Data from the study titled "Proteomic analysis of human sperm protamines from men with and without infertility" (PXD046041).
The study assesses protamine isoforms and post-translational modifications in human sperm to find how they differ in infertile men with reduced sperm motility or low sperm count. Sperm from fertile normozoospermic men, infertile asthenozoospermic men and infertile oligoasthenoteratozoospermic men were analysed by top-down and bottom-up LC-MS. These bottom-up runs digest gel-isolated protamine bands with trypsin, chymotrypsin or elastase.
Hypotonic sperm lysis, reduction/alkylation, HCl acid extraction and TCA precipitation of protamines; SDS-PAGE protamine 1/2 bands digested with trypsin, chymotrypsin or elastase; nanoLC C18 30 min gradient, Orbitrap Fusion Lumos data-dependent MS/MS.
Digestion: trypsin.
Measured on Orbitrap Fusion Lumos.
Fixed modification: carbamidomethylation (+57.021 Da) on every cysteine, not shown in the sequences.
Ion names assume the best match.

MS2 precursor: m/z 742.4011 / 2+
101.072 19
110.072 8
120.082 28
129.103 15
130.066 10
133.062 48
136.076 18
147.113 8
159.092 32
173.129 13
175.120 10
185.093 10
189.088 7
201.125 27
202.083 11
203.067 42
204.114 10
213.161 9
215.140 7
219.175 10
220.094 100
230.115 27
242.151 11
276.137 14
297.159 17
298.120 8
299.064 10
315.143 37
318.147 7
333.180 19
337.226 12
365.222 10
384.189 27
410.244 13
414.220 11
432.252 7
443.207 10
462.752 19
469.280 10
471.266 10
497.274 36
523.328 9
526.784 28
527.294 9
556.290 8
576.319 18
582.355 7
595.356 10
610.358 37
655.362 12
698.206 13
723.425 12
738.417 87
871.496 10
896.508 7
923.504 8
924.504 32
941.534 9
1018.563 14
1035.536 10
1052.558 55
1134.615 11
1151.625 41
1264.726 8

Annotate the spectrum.
y1 +N = 133.062, y2 +S = 220.094, y3 +L = 333.180, y4 +V = 432.252, b2 +SP = 185.093, b4 +AQ = 384.189, b5 +I = 497.274, b6 +L = 610.358, b7 +Q = 738.417, b8 +W = 924.504, b9 +Q = 1052.558, b10 +V = 1151.625, y2-H2O = 202.083, y2-NH3 = 203.067, b9-NH3 = 1035.536, a5 = 469.280, a8 = 896.508, internal-LS-CO = 173.129, internal-LS = 201.125, internal-VL = 213.161, internal-QI = 242.151, internal-PAQ = 297.159, internal-PAQI = 410.244, internal-QWQ = 443.207, internal-PAQIL = 523.328, internal-LQWQ = 556.290, Q immonium = 101.072, W immonium = 159.092

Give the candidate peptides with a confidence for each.
1. SPAQILQWQVLSN (98%)

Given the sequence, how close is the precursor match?
From the calculated m/z, 742.3988, an error of +3.1 ppm follows.

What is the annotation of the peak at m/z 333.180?
The signal at m/z 333.180 corresponds to y3, namely the last 3 residues (LSN), charge 1+.

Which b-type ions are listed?
b2, b4, b5, b6, b7, b8, b9 and b10.

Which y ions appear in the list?
y1, y2, y3 and y4.